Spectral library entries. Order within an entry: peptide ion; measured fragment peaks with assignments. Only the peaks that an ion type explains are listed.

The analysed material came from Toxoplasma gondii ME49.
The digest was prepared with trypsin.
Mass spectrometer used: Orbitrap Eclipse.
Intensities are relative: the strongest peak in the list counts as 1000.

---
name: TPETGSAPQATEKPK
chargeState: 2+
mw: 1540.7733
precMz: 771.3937
mz: [102.055,129.102,171.113,199.108,226.119,226.156,227.103,244.166,297.156,310.140,328.151,372.261,385.173,398.203,411.189,429.199,449.755,468.210,486.220,501.305,527.248,543.241,555.243,573.253,602.352,607.824,616.295,626.280,644.290,655.343,663.340,672.345,673.390,711.866,720.872,762.390,801.451,880.492,898.500,922.428,940.436,969.536,1056.570,1095.577,1113.590,1152.517,1170.532,1196.626,1214.638,1298.619,1325.670,1343.681]
RelativeIntensity: [42,127,168,254,41,60,132,359,53,106,259,126,47,32,63,143,62,56,38,59,92,43,55,54,95,129,44,216,133,282,73,94,95,123,601,290,31,31,1000,34,39,253,217,34,566,53,67,37,544,79,59,303]
ion: ["immonium E","y1-H2O","a2","b2","int(PQ)","y2-H2O","int(PE)","y2","int(APQ)","b3-H2O","b3","y3","int(PETG)","int(PQAT)","b4-H2O","b4","y8++","b5-H2O","b5","y4","int(PQATE)","int(PETGSA)","b6-H2O","b6","y5","y12++","a7","b7-H2O","b7","int(PQATEK)","y13-H2O++","y13++","y6","y14-H2O++","y14++","precursor-H2O++","y7","y8-H2O","y8","b10-H2O","b10","y9","y10","y11-H2O","y11","b12-H2O","b12","y12-H2O","y12","b13","y13-H2O","y13"]
Match probability: 99%

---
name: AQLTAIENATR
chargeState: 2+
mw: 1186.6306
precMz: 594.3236
mz: [86.096,172.107,173.092,175.119,183.076,187.144,197.128,200.103,215.139,242.151,268.166,276.166,286.177,313.187,379.200,397.207,414.237,461.247,485.771,549.801,585.313,590.290,703.374,774.412,875.458,970.529,988.542,1099.572]
RelativeIntensity: [66,34,29,80,262,41,22,642,70,29,52,28,25,109,33,30,33,130,43,33,44,266,371,562,1000,59,994,52]
ion: ["immonium L/I","a2","int(TA)","y1","b2-NH3","int(LT-CO)","int(LT-H2O)","b2","int(LT)","int(QL)","int(LTA-H2O)","y2","int(LTA)","b3","y7-NH3++","b4-NH3","b4","y4","y9-H2O++","y10-H2O++","precursor-H2O++","y5","y6","y7","y8","y9-H2O","y9","y10-NH3"]
Match probability: 99%